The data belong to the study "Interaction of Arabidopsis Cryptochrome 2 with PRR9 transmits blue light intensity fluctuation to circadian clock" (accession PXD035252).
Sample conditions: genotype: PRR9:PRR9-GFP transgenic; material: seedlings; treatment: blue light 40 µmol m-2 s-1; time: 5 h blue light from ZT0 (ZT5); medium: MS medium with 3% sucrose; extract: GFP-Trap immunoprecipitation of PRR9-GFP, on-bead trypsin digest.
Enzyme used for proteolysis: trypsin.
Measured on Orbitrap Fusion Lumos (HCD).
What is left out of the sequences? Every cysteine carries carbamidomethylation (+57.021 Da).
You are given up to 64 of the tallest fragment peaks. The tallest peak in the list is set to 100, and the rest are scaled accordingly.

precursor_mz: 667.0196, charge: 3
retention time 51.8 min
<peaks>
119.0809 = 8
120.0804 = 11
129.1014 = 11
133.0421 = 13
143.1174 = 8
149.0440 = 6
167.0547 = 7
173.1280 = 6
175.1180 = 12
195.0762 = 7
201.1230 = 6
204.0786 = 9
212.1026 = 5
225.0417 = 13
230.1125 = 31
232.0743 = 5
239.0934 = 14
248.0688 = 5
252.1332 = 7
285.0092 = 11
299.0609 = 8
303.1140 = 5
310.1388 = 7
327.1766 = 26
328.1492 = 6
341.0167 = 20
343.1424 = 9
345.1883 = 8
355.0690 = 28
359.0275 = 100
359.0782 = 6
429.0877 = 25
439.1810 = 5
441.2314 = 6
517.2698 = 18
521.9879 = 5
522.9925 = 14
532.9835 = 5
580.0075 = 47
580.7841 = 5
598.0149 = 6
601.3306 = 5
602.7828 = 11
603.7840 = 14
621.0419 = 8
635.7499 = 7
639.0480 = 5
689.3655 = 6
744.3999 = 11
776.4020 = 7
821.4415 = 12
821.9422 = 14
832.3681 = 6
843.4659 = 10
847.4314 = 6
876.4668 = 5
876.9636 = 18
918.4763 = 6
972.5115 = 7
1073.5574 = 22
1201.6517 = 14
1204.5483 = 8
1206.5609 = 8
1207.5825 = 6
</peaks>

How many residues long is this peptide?
Residue count: 18.

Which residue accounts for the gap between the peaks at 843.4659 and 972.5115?
Subtraction gives 129.0456, which matches the residue mass of glutamate (E) (129.0426).

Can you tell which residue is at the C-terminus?
The residue is arginine (R).

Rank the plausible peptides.
TQQPTEIKTEVNLGTSPR 0.99

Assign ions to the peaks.
y1 = 175.1180, b2-H2O = 212.1026, b2 = 230.1125, internal PTE-H2O = 310.1388, internal PTE = 328.1492, internal PTEI = 441.2314, y5 = 517.2698, y11++ = 601.3306, y7 = 744.3999, y15++ = 821.4415, y15++ M+1 = 821.9422, y8 = 843.4659, y16-H2O++ = 876.4668, y16-NH3++ = 876.9636, y9 = 972.5115, y10 = 1073.5574, y11 = 1201.6517

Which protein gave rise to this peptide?
Transcriptional corepressor LEUNIG_HOMOLOG (LUH, O48847), residues 196 to 213; it is shared, with other genes numbering 1.

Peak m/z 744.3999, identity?
Peak at m/z 744.3999, assigned y7: the last 7 residues (NLGTSPR), charge 1+.